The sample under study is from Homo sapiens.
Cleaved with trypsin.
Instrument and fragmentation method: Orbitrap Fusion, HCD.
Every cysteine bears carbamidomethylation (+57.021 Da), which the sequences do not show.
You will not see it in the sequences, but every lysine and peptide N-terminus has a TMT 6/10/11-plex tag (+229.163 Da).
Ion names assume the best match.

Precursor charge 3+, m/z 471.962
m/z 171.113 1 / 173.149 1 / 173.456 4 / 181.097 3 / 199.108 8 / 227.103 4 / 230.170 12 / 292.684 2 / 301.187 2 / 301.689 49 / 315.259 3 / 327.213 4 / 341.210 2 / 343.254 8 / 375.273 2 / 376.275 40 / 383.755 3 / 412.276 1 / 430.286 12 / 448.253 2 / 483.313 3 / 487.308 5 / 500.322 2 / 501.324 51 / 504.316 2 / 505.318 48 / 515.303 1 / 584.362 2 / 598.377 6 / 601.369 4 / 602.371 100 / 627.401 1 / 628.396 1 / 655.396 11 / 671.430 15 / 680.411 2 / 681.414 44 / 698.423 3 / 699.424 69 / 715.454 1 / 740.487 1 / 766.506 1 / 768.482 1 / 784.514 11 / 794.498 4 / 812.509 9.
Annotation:
ion	m/z
y1	376.28
y2	505.32
y3	602.37
y3(2+)	301.69
y4	715.45
b1	343.25
b2	430.29
b3	501.32
b4	598.38
b5	699.42
b6	812.51
y2-18	487.31
y3-18	584.36
y3-18(2+)	292.68
y4-17	698.42
b2-18	412.28
b3-18	483.31
b5-18	681.41
b6-18	794.50
a1	315.26
a5	671.43
a6	784.51
internal-PT-28	171.11
internal-PT-18	181.10
internal-PT	199.11
internal-PE	227.10
cleaved tag	230.17
Call: LSAPTIPEK
ID confidence: 99%
Modified residues: only the fixed ones
Formula: C59[13C]8H114N12[15N]2O18
Intensity explained: 92%
Backbone bonds with an ion: 8 of 8
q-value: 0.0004
Measured neutral mass: 1412.864 Da
Residues the ladder does not order: none